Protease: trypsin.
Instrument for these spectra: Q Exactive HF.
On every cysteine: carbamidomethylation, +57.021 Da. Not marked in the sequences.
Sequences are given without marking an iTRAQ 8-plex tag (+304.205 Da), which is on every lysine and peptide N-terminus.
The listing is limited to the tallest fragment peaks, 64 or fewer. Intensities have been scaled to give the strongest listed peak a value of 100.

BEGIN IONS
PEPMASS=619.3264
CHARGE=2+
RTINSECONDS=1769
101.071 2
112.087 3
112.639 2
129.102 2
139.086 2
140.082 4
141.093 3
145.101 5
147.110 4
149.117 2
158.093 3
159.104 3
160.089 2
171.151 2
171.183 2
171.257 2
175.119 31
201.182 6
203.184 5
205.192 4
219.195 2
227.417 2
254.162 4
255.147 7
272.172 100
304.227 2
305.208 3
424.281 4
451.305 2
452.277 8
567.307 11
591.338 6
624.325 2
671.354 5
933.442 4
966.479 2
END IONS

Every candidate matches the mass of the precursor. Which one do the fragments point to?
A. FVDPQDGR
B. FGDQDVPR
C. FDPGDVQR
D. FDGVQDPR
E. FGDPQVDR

FDGVQDPR (D).

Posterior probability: 98%
Ion assignments: Imm-Q at 101.071, Imm-R-17 at 112.087, y1-17 at 158.093, y1 at 175.119, y2-18 at 254.162, y2-17 at 255.147, y2 at 272.172, a1 at 424.281, b1 at 452.277, b2 at 567.307, b3 at 624.325, y6 at 671.354, b6 at 966.479